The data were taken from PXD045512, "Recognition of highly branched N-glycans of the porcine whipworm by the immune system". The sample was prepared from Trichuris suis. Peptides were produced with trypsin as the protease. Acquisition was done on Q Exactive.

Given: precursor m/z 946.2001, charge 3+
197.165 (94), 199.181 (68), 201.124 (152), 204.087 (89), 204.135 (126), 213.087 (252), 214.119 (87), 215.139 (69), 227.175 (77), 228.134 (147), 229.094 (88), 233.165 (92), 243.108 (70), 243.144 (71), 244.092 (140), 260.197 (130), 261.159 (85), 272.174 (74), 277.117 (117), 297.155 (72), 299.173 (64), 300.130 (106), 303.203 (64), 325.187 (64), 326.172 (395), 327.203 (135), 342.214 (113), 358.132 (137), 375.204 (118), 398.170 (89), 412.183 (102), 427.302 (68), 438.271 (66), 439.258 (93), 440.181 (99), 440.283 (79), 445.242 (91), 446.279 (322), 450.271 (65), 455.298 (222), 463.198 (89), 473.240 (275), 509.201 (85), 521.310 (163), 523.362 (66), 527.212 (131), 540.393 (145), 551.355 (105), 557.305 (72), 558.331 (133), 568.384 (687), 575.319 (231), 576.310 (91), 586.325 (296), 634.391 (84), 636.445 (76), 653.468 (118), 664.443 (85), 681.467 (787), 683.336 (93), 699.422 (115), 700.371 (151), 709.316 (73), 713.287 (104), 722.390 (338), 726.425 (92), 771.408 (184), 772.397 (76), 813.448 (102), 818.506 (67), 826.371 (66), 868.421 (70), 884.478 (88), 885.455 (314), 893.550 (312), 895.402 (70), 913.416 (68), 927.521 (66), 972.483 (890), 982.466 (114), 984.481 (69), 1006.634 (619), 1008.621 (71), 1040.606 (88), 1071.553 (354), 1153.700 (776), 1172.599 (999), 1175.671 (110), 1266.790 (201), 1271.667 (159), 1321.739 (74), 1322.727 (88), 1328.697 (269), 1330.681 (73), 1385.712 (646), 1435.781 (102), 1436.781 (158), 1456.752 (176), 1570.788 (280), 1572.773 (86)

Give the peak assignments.
260.197	y2
446.279	y3
575.319	y4
722.390	y5
885.455	y6
972.483	y7
1071.553	y8
1172.599	y9
1271.667	y10
1328.697	y11
1385.712	y12
1456.752	y13
1570.788	y14
243.144	b2
342.214	b3
455.298	b4
568.384	b5
681.467	b6
893.550	b8
1006.634	b9
1153.700	b10
1266.790	b11
557.305	y4-H2O
868.421	y6-NH3
325.187	b3-NH3
438.271	b4-NH3
551.355	b5-NH3
664.443	b6-NH3
427.302	a4
653.468	a6
199.181	LI-CO internal
201.124	VT internal
213.087	PD internal
214.119	NV internal
227.175	LI internal
228.134	IN internal
233.165	LF-CO internal
243.108	NAG internal
261.159	LF internal
277.117	FE internal
299.173	INA internal
300.130	NAGG internal
326.172	LPD internal
327.203	NVL internal
375.204	FIN internal
398.170	SYF internal
439.258	ILPD internal
440.181	YFE internal
463.198	FEW internal
473.240	PDLF internal
527.212	SYFE internal
586.325	PDLFI internal
700.371	PDLFIN internal

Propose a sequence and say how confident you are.
KNVLILPDLFINAGGVTVSYFEWLK, 90%
Probable second peptide in the scan: GGNEVNFDLQALIAFVGK, charge 2, m/z 946.50; its peaks: y2 204.135, b3 229.094, y3 303.203, y4 450.271, y5 521.310, y6 634.391